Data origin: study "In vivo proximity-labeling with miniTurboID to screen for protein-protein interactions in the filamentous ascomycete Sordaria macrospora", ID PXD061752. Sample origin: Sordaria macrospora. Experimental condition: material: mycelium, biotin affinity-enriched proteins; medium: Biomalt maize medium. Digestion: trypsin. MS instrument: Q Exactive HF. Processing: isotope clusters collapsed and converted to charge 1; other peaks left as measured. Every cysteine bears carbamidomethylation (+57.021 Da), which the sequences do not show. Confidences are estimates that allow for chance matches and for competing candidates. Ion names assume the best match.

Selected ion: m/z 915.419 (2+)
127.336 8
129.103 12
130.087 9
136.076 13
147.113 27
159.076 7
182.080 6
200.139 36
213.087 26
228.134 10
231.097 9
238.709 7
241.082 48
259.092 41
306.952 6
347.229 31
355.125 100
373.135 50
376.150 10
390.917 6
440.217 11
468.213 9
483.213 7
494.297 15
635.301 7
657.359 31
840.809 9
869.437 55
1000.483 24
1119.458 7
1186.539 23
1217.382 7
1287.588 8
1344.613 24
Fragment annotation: 129.103 (y(1)-H2O) | 130.087 (y(1)-NH3) | 136.076 (imm Y) | 147.113 (y(1)) | 159.076 (int GT) | 200.139 (int NL-CO) | 213.087 (int PD) | 228.134 (int NL) | 231.097 (a(2)) | 241.082 (b(2)-H2O) | 259.092 (b(2)) | 347.229 (y(3)) | 355.125 (b(3)-H2O) | 373.135 (b(3)) | 376.150 (int PDY) | 468.213 (b(4)-H2O) | 494.297 (y(4)) | 635.301 (y(11)-H2O 2+) | 657.359 (y(5)) | 869.437 (y(7)) | 1000.483 (y(8)) | 1186.539 (y(10)) | 1287.588 (y(11)) | 1344.613 (y(12))
Candidate peptides:
  EENLGTGEMPDYFSLK, 99%
Mods: none; Formula: C80H120N18O29S; Theoretical neutral mass: 1828.8189 Da; Explained intensity: 89%; Bond coverage: 11 of 15; Protein: Replication protein A subunit (SMACR_03113, A0A8S9A2D6); Observed mass: 1828.823 Da